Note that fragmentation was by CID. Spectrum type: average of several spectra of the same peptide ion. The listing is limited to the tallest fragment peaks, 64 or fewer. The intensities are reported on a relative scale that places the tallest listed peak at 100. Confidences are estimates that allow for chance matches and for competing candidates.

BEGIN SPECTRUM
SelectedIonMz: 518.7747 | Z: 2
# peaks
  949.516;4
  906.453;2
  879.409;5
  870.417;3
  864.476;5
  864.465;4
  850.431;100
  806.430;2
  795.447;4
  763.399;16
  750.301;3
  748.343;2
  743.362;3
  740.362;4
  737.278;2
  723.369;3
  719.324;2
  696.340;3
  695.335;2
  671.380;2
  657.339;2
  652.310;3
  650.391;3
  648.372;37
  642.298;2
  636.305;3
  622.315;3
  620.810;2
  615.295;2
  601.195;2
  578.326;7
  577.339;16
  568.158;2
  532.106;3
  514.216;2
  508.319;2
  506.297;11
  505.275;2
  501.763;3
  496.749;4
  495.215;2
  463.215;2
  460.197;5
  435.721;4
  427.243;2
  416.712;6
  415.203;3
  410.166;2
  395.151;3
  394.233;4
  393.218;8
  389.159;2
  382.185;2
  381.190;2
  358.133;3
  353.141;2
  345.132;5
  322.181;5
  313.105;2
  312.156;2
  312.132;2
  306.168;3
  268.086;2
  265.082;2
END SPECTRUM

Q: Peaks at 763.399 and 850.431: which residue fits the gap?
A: Difference 87.032, in line with serine (S) (residue mass 87.032).

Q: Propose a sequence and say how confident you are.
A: {"SVSDAAIAFR": "near certain"}

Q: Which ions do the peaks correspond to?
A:
y2	322.181
y3	393.218
y4	506.297
y5	577.339
y6	648.372
y7	763.399
y8	850.431
b4	389.159
b5	460.197
y8-H2O++	416.712
internal-SDAA	345.132

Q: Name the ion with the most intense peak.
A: The peak at m/z 850.431 is y8: the last 8 residues (SDAAIAFR), charge 1+.

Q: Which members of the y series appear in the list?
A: y2, y3, y4, y5, y6, y7 and y8.

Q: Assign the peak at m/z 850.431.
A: m/z 850.431 is labelled y8, which refers to the last 8 residues (SDAAIAFR), charge 1+.